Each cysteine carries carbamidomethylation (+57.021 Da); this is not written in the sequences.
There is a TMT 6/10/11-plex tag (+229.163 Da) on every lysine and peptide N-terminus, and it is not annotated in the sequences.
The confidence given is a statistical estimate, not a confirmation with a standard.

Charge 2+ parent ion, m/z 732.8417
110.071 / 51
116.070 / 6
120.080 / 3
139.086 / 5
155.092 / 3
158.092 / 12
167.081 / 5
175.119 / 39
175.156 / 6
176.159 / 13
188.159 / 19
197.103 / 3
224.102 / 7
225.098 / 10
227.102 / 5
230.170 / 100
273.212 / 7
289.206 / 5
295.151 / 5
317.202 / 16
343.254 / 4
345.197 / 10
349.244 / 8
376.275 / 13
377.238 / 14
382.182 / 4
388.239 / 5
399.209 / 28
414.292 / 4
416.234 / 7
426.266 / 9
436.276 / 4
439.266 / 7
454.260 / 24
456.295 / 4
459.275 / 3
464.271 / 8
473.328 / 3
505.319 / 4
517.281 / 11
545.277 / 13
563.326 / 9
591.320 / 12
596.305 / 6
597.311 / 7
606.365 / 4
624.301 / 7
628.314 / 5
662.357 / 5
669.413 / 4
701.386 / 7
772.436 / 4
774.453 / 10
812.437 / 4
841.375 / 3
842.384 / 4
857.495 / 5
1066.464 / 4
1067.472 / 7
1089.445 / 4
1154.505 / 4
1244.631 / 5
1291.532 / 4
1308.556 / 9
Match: FSCPETDSHR, probability 95%
PTMs: only the fixed ones; Molecular formula: C58[13C]4H94N17[15N]O21S; Precursor error: +1.5 ppm; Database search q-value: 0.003; Species: Homo sapiens
Annotation: Imm-H (110.071); Imm-F (120.080); y1-NH3 (158.092); y1 (175.119); whole tag (230.170); y2-NH3 (295.151); a1 (349.244); b1 (377.238); y3-NH3 (382.182); y3 (399.209); a2 (436.276); b2 (464.271); a3 (596.305); b3 (624.301); y7 (841.375); b7 (1066.464)

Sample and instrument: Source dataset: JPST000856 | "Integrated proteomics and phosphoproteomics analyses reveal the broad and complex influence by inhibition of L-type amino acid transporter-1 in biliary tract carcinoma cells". The biological material was derived from Homo sapiens. Peptides were produced with trypsin as the protease. The instrument used was Q Exactive.